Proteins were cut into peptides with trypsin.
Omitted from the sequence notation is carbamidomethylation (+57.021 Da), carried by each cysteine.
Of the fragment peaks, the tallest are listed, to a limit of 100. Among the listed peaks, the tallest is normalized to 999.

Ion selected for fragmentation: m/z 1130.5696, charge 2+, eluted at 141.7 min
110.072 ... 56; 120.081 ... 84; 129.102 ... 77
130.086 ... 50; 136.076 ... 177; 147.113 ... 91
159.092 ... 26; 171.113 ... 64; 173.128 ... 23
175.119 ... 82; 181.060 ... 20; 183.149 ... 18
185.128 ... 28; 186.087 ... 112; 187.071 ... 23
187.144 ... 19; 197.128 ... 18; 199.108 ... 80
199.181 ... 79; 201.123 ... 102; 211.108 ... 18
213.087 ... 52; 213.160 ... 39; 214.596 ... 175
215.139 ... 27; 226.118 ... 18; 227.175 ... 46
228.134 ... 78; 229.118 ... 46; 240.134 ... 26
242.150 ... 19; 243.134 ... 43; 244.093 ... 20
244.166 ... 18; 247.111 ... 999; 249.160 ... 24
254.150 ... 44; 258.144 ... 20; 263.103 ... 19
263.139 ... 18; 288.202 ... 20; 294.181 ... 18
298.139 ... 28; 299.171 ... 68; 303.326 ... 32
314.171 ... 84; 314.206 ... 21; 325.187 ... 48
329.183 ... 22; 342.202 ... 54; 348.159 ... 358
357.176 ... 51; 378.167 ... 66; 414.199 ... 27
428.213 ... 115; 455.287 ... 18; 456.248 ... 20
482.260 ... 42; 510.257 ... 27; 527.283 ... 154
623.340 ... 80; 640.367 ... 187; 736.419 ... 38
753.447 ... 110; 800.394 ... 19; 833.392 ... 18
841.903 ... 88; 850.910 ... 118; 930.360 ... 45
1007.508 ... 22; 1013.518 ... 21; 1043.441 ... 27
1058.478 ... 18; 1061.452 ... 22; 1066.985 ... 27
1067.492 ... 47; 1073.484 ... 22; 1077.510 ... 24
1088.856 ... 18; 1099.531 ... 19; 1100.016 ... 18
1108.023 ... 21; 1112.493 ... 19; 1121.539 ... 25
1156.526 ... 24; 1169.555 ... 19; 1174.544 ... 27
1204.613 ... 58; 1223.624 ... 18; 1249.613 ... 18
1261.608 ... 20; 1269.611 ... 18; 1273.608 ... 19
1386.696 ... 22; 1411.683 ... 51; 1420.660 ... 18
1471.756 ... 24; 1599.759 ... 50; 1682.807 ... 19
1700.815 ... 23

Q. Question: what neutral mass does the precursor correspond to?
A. That works out to 2259.125 Da: (m/z − 1.00728) × 2.

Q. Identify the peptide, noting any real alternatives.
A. ANIEVLLMDNKNEDTIVTPM
Probability correct: 99%

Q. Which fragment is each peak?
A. y(2) (247.11); y(3) (348.16); b(6) (640.37); b(5) (527.28); b(15)(2+) (850.91); b(4) (428.21); b(2) (186.09); b(7) (753.45); int(VT) (201.12); b(15)-18(2+) (841.90); int(TP) (199.11); b(6)-17 (623.34); int(LL-28) (199.18); int(NI) (228.13); b(3) (299.17); int(TP-28) (171.11); int(IEV) (342.20); int(NIE) (357.18); b(14) (1599.76); int(EV) (229.12); int(LL) (227.18); int(IE) (243.13); int(VL) (213.16); b(7)-17 (736.42); b(5)-17 (510.26); int(TI) (215.14); b(15) (1700.82); int(VT-28) (173.13); b(18)(2+) (1007.51); int(TIV) (314.21); int(NE) (244.09); int(NIEV) (456.25); y(11) (1261.61); int(TI-28) (187.14); b(14)(2+) (800.39); b(15)-18 (1682.81); int(EV-18) (211.11); int(TI-18) (197.13); int(IEVL) (455.29)

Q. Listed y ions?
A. y2, y3 and y11.

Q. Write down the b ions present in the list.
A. b2, b3, b4, b5, b6, b7, b14, b15 and b18.